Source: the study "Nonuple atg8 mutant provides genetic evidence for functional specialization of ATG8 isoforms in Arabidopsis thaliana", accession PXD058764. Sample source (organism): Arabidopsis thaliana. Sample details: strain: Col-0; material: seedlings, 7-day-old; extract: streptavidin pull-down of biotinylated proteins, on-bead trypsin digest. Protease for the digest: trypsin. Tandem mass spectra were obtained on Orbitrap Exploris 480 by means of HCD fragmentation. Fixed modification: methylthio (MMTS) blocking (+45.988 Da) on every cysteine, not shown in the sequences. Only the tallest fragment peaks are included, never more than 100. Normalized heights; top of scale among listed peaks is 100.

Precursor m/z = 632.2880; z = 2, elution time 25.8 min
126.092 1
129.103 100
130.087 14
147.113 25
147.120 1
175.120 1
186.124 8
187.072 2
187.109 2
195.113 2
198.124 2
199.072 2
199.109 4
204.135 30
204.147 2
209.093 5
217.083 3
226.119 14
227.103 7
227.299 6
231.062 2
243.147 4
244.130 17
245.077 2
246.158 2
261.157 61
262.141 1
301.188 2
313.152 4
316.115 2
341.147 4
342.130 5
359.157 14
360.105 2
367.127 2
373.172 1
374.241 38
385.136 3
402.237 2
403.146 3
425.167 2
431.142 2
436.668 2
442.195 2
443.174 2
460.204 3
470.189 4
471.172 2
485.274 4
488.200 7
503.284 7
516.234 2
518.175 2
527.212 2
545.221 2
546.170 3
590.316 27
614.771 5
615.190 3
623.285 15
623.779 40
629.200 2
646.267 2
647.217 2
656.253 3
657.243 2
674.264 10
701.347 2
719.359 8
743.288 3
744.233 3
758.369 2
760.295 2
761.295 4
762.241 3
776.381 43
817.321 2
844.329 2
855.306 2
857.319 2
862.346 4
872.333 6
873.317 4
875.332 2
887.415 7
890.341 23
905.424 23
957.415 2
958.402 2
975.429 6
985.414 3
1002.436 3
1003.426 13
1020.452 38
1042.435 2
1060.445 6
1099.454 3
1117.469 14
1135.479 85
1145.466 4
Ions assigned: {"147.113": "y1", "204.135": "y2", "261.157": "y3", "374.241": "y4", "503.284": "y5", "590.316": "y6", "719.359": "y7", "776.381": "y8", "905.424": "y9", "1020.452": "y10", "1135.479": "y11", "244.130": "b2", "359.157": "b3", "488.200": "b4", "545.221": "b5", "674.264": "b6", "761.295": "b7", "890.341": "b8", "1003.426": "b9", "1060.445": "b10", "1117.469": "b11", "129.103": "y1-18", "130.087": "y1-17", "186.124": "y2-18", "187.109": "y2-17", "243.147": "y3-18", "485.274": "y5-18", "701.347": "y7-18", "758.369": "y8-18", "887.415": "y9-18", "1002.436": "y10-18", "226.119": "b2-18", "227.103": "b2-17", "341.147": "b3-18", "342.130": "b3-17", "470.189": "b4-18", "471.172": "b4-17", "527.212": "b5-18", "656.253": "b6-18", "657.243": "b6-17", "743.288": "b7-18", "872.333": "b8-18", "873.317": "b8-17", "436.668": "b8-18(2+)", "985.414": "b9-18", "1042.435": "b10-18", "1099.454": "b11-18", "460.204": "a4", "646.267": "a6", "862.346": "a8", "975.429": "a9", "623.285": "precursor-18(2+)", "623.779": "precursor-17(2+)", "187.072": "internal-EG", "199.072": "internal-ES-18", "217.083": "internal-ES", "231.062": "internal-DD", "245.077": "internal-DE", "316.115": "internal-EGE", "360.105": "internal-DDE", "403.146": "internal-EGES", "431.142": "internal-DEGE"}
Interpretation: KDDEGESELGGK
Certainty: 99%
Mods: none | Elemental formula: C50H82N14O24 | Precursor mass error: -0.9 ppm | Matched intensity: 90% | Bond coverage: 11 of 11 | Residues the ladder does not order: none